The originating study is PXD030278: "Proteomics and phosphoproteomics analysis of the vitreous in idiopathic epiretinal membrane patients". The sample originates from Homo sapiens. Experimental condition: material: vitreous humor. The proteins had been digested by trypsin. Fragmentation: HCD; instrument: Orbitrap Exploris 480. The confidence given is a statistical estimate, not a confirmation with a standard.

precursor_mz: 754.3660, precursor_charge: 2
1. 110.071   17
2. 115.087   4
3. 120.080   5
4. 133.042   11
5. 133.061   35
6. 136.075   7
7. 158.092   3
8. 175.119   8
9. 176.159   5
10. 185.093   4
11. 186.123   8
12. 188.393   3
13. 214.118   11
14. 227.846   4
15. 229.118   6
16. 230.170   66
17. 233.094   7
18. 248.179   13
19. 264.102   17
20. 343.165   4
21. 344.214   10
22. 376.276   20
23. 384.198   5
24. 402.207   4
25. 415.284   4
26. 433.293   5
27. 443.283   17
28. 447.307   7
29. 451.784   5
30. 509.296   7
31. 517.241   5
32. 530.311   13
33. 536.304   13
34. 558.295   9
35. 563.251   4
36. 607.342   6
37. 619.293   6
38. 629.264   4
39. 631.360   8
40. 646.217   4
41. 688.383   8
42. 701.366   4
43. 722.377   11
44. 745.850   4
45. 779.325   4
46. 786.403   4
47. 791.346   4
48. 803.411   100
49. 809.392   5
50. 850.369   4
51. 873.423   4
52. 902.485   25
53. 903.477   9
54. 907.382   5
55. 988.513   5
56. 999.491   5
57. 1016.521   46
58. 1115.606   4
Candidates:
* [+229.1629]-NVSTGDVNVEMN: very high, 99%
Chemical formula: C58[13C]4H103N16[15N]O24S | Precursor mass error: -0.8 ppm | Backbone bonds with an ion: 10 of 11 | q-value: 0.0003 | Protein match: Keratin, type I cytoskeletal 10 (KRT10, P13645) | Position in protein: 296-307 | Protein's organism: Homo sapiens | Measured neutral mass: 1506.717 Da | Peptide ends: one end was not made by the enzyme
Ion assignments:
133.06 → y1
264.10 → y2
344.21 → b1
443.28 → b2
530.31 → b3
631.36 → b4
688.38 → b5
803.41 → b6
902.49 → b7
1016.52 → b8
999.49 → b8-NH3
415.28 → a2
745.85 → precursor-NH3 2+
186.12 → internal VN-CO
214.12 → internal VN
229.12 → internal VE
230.17 → whole tag